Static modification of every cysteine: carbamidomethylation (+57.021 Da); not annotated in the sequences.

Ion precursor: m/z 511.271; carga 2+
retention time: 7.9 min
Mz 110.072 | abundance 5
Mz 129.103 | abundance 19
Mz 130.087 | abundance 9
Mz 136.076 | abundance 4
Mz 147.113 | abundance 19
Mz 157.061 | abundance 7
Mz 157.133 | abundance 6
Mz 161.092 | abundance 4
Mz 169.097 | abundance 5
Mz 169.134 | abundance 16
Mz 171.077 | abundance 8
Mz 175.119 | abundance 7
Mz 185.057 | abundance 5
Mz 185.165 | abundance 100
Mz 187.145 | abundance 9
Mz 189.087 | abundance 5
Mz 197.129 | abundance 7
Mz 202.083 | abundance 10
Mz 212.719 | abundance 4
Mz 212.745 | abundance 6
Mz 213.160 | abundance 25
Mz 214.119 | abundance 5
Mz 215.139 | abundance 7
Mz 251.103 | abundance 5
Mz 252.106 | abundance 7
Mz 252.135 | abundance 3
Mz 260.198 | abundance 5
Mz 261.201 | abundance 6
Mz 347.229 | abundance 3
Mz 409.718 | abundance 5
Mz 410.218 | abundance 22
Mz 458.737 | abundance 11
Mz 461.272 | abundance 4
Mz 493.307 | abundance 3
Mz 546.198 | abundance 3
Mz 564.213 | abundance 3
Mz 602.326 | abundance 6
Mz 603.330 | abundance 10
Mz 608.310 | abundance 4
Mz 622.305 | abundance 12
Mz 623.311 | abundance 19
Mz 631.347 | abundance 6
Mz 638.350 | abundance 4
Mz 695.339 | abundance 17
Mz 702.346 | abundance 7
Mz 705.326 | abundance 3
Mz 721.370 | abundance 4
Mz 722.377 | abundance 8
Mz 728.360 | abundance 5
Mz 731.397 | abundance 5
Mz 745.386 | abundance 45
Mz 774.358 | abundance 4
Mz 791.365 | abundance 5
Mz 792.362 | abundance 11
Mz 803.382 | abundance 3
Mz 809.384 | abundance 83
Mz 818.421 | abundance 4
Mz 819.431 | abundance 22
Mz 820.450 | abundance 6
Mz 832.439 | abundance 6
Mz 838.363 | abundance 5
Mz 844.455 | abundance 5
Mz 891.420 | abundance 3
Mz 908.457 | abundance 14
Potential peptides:
  LVNSM(ox)NTVK [0.99]
Molecular formula: C42H76N12O15S | Bonds covered: 7 of 8 | Organism: Danio rerio | Peptide ends: one end was not made by the enzyme | Residues whose order the peaks leave open: T7-V8
Annotation: 129.103 is y(1)-H2O | 130.087 is y(1)-NH3 | 147.113 is y(1) | 185.165 is a(2) | 202.083 is int. NS | 213.160 is b(2) | 214.119 is int. VN | 347.229 is y(3) | 461.272 is y(4) | 608.310 is y(5) | 695.339 is y(6) | 745.386 is y(7)-CH4SO | 791.365 is y(7)-H2O | 792.362 is y(7)-NH3 | 809.384 is y(7) | 844.455 is y(8)-CH4SO | 891.420 is y(8)-NH3 | 908.457 is y(8)

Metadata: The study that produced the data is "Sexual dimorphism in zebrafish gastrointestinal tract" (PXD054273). Sample from Danio rerio. Digestion of the proteins employed trypsin. Instrument and fragmentation method: Q Exactive HF, HCD.